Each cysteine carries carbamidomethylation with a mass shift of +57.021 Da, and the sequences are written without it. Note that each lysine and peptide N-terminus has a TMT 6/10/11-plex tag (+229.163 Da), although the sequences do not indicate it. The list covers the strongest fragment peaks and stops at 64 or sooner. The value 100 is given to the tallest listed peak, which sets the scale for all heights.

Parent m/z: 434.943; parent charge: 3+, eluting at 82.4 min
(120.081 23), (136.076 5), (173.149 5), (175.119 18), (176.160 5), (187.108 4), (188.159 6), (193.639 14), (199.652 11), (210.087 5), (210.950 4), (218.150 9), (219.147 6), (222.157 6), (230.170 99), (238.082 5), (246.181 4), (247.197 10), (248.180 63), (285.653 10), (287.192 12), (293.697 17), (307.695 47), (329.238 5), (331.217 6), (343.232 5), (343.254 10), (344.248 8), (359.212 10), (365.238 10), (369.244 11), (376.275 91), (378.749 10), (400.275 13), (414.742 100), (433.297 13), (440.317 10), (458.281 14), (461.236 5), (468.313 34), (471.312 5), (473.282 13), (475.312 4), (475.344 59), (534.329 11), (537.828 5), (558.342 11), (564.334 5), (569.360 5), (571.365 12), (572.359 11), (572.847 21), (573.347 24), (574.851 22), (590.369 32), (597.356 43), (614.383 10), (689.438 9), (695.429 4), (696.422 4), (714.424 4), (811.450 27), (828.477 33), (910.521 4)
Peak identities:
  376.275 y(1) +K
  475.344 y(2) +V
  590.369 y(3) +D
  689.438 y(4) +V
  193.639 b(1)++ +R
  614.383 b(3) +DI
  307.695 b(3)++
  828.477 b(5) +VD
  414.742 b(5)++
  572.359 y(3)-H2O
  573.347 y(3)-NH3
  597.356 b(3)-NH3
  696.422 b(4)-NH3
  811.450 b(5)-NH3
  910.521 b(6)-NH3
  230.170 cleaved tag
Sequence: RDIVDVK
Confidence: moderate

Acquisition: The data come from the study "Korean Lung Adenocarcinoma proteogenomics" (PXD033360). Sample organism: Homo sapiens. Recorded for this sample: material: lung tissue; clinical group: never-smoker lung adenocarcinoma without EGFR or ALK alteration; extract: tryptic peptides, high-pH reversed-phase fraction, global proteome; fraction: 12. The digest was prepared with trypsin. Precursors were fragmented using HCD; instrument: Q Exactive.